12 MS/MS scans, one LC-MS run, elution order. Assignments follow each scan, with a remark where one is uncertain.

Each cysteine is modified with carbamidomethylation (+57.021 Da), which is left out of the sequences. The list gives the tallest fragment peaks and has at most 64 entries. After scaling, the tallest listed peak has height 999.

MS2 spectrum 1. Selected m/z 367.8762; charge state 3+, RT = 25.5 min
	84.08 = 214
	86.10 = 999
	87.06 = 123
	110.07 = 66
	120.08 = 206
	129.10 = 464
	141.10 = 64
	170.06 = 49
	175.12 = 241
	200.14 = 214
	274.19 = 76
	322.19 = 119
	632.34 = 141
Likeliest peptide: KKPAPEEFR
P(correct): 0.55
Other candidates: another sequence or form (0.45)
Fragment annotation:
  175.12 y1
  322.19 y2
  129.10 b2²⁺
  84.08 immonium K-NH3
  120.08 immonium F

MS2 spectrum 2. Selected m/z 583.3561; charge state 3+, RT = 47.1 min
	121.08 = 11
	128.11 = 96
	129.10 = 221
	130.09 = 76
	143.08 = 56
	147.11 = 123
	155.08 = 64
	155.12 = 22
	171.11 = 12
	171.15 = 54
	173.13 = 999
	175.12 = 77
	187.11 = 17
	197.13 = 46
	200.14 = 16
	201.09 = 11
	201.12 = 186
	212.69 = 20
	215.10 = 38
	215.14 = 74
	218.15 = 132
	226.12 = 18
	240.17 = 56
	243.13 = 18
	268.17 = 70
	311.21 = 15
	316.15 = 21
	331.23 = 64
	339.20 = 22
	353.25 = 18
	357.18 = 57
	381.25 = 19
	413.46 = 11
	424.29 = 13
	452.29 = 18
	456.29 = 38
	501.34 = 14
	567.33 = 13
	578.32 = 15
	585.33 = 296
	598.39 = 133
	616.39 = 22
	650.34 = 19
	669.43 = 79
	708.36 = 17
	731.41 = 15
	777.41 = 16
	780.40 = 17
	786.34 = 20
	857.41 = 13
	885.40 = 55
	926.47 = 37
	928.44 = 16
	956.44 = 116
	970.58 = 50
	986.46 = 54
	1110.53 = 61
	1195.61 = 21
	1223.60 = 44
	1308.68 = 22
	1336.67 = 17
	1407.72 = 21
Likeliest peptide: unknown

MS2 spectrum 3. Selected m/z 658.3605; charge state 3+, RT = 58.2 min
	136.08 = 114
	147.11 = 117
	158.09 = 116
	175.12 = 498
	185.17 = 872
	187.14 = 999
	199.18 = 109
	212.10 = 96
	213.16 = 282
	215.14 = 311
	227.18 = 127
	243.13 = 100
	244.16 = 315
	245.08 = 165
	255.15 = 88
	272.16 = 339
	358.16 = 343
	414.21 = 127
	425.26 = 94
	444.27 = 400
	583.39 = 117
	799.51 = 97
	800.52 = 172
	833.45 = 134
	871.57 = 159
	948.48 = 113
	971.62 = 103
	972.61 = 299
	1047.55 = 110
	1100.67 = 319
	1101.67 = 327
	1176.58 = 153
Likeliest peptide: none found

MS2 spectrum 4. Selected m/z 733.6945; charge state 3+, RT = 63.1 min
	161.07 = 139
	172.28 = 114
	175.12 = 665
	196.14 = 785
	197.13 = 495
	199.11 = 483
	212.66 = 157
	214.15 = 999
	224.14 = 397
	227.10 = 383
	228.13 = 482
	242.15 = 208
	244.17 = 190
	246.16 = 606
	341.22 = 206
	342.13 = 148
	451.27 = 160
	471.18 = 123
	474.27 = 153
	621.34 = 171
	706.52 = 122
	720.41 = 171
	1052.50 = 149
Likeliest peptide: no confident match

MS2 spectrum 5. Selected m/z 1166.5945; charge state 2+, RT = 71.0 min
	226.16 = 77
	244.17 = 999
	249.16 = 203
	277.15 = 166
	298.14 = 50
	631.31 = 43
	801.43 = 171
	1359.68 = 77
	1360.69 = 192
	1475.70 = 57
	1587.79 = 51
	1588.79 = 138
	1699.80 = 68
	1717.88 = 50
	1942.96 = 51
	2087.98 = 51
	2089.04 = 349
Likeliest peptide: not identified

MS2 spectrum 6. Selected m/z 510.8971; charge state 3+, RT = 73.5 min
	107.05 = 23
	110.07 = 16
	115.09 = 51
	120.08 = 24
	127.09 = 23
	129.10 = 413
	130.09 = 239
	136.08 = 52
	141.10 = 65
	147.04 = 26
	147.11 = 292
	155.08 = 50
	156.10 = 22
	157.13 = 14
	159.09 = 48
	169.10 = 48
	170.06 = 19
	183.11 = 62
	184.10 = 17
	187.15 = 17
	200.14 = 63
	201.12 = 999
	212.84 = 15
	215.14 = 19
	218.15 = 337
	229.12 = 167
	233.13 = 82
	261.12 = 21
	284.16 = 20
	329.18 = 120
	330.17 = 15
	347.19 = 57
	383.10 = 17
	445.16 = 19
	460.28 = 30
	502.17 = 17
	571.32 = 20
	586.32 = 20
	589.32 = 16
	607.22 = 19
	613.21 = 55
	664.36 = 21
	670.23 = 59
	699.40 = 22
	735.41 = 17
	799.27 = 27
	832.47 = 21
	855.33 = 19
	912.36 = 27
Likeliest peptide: no reliable match

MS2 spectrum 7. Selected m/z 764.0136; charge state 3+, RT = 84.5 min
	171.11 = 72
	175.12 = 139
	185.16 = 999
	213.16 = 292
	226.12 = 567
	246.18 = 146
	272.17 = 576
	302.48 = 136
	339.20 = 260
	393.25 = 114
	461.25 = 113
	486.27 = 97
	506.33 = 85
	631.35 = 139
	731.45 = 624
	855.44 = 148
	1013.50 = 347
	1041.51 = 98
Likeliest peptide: unidentified

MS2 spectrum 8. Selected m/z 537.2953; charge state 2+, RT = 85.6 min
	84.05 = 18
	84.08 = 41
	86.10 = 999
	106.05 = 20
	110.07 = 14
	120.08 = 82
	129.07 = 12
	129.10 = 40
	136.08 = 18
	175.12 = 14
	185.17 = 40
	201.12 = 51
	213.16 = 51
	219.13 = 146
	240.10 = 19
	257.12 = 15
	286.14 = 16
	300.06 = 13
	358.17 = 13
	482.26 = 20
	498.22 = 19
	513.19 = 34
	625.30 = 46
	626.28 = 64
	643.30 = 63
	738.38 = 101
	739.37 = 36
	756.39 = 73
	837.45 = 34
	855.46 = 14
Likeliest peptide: not identified

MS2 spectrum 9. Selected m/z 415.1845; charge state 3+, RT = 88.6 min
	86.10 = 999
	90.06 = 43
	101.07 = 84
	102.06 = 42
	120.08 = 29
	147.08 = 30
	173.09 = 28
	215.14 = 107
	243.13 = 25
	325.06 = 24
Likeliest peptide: none found

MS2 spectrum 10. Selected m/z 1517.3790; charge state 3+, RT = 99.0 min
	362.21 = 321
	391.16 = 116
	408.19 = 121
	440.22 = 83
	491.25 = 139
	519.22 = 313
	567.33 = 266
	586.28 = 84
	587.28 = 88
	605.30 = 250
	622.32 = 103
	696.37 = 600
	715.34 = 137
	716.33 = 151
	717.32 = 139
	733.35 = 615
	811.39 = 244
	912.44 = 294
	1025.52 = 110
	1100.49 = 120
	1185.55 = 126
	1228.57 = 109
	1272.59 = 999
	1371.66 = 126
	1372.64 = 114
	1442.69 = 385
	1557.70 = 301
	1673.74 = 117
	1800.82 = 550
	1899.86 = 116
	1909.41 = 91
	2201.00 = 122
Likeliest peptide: none found

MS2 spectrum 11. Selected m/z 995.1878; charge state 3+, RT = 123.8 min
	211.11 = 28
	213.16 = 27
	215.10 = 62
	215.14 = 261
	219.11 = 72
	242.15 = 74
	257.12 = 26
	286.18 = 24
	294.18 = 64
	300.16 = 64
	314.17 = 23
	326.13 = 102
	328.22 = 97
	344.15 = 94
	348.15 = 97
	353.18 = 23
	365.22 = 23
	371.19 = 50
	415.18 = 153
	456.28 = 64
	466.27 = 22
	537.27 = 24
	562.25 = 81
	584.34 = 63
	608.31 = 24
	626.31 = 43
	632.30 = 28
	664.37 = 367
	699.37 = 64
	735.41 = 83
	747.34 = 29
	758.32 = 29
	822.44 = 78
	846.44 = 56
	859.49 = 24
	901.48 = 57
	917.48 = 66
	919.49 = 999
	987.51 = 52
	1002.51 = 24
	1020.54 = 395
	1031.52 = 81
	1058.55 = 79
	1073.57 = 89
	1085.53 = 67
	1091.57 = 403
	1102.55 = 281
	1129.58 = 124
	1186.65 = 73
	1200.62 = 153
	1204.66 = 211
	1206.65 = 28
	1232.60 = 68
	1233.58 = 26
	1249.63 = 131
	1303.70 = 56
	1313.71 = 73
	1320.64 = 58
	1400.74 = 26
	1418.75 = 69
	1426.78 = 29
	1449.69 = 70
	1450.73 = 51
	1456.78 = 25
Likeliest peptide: unassigned

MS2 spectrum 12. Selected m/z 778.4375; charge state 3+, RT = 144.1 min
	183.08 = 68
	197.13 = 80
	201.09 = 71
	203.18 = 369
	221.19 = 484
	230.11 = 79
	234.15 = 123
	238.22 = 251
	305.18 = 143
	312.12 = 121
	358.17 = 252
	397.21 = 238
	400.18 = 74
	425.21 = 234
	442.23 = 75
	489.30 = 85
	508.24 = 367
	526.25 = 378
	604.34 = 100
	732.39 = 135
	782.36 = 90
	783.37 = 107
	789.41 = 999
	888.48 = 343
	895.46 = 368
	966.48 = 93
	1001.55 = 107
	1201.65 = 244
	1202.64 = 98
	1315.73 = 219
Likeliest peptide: no peptide assigned

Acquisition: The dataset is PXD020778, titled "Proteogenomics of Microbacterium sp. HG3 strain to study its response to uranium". This sample is of Microbacterium sp. origin. Recorded for this sample: strain: HG3. The proteins underwent trypsin digestion. Which instrument? Q Exactive HF.